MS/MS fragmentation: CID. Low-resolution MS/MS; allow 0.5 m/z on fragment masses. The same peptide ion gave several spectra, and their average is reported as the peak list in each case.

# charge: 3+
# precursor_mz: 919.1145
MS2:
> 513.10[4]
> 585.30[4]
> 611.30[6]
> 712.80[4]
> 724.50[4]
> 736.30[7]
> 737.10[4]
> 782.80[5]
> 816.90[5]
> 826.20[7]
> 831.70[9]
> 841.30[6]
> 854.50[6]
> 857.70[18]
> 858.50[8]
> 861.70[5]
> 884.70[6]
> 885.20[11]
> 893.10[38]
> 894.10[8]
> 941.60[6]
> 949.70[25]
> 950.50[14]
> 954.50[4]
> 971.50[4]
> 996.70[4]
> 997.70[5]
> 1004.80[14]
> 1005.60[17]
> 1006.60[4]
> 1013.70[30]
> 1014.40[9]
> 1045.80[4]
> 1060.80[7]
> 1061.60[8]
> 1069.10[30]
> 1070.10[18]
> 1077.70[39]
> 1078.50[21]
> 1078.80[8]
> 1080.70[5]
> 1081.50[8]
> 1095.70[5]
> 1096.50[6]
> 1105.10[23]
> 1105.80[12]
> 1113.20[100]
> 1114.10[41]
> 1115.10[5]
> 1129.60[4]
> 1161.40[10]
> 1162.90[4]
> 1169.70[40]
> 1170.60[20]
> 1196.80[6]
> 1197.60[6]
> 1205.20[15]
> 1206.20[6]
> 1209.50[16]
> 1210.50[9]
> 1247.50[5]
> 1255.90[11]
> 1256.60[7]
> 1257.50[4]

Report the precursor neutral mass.
With 1.00728 as the proton mass, (m/z − 1.00728) × 3 = 2754.322 Da.

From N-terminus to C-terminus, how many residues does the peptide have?
The peptide has 25 residues.

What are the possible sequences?
MNTALAQQIANEGGVEAWM[+15.9949]IAQQHK (near certain, 99%)

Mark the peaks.
y20(2+) (1113.20); y21(2+) (1169.70); y19(2+) (1077.70); y16(2+) (893.10); y18(2+) (1013.70); y17(2+) (949.70); y15(2+) (857.70); y22(2+) (1205.20); y23(2+) (1255.90); y5 (611.30); y6 (724.50); b6-NH3 (585.30); b9-NH3 (954.50); b9 (971.50)

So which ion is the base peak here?
The peak at m/z 1113.20 belongs to y20(2+), i.e. the last 20 residues (AQQIANEGGVEAWMIAQQHK), charge 2+.